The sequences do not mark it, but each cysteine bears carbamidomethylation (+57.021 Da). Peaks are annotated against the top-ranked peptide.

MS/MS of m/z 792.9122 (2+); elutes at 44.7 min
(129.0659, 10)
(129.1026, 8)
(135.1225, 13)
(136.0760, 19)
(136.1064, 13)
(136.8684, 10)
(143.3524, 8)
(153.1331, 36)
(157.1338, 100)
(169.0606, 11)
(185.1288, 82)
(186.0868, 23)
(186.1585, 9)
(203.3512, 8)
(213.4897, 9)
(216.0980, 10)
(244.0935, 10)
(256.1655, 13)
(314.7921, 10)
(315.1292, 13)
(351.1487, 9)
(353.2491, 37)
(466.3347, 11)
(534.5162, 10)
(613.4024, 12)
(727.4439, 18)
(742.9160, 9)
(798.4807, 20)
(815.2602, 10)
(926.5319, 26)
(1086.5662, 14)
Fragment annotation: y1 (153.1331); y3 (353.2491); y4 (466.3347); y5 (613.4024); y6 (727.4439); y7 (798.4807); y8 (926.5319); y9 (1086.5662); b2 (185.1288); b3 (256.1655); y1-18 (135.1225); y1-17 (136.1064); a2 (157.1338); internal AN (186.0868); internal NE-28 (216.0980); internal NE (244.0935); internal ANE (315.1292)
Possible sequences:
- AIANECQANFISIK[+6.0201]	secure
Modified residues: a heavy SILAC label on K14 | Precursor mass error: +1.6 ppm | Matched intensity: 77% | Backbone bonds with an ion: 10 of 13 | Taxon: Mus musculus | Order not fixed by the main ion series: A1-I2, N4-E5, S12-I13

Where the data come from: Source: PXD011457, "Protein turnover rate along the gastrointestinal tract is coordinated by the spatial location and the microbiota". Sample organism: Mus musculus. Conditions of this sample: treatment: germ-free. Digestion: trypsin. Acquired with HCD fragmentation.